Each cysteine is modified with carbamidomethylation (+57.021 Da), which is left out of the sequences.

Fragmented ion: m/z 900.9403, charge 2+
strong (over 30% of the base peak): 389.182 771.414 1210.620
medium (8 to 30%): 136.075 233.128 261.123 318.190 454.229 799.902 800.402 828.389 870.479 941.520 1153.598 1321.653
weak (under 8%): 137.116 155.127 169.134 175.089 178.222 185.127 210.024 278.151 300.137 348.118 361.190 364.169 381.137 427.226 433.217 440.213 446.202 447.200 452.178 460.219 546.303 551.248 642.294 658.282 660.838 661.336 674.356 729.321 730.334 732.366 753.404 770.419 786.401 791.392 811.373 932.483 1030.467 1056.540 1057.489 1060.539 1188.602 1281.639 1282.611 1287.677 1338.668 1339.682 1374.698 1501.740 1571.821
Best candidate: MAPYQGPDAVPGALDYK[+8.0142]
Confidence: 0.99
Calculated mass: 1799.8644 Da
Error: +0.9 ppm
Cleavages seen: 14 of 16
Neutral mass: 1799.866 Da
Order not shown by the fragments: M1-A2, G12-A13
Peak annotations:
155.127 → y1+
318.190 → y2+
433.217 → y3+
546.303 → y4+
674.356 → y6+
771.414 → y7+
870.479 → y8+
941.520 → y9+
1056.540 → y10+
1153.598 → y11+
1210.620 → y12+
1338.668 → y13+
1501.740 → y14+
799.902 → y15++
300.137 → b3+
1030.467 → b10+
137.116 → y1-H2O+
753.404 → y7-H2O+
427.226 → y8-NH3++
1321.653 → y13-NH3+
660.838 → y13-H2O++
661.336 → y13-NH3++
791.392 → y15-NH3++
175.089 → a2+
185.127 → int(AL)
233.128 → int(PY-CO)
261.123 → int(PY)
389.182 → int(PYQ)
446.202 → int(PYQG)
454.229 → int(PGALD)
460.219 → int(APYQ)
658.282 → int(PYQGPD)
136.075 → imm Y
800.402 → y15++ isotope
1339.682 → y13+ isotope

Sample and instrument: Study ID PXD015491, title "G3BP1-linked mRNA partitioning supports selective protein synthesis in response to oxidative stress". The analysed material came from Homo sapiens. Sample conditions: strain: PC-3; material: cells; extract: streptavidin pull-down of APEX-biotinylated proteins; silac mix: light empty-vector APEX control and heavy APEX-G3BP1. The digesting enzyme was trypsin. Instrument: Orbitrap Fusion Lumos (fragmentation by HCD).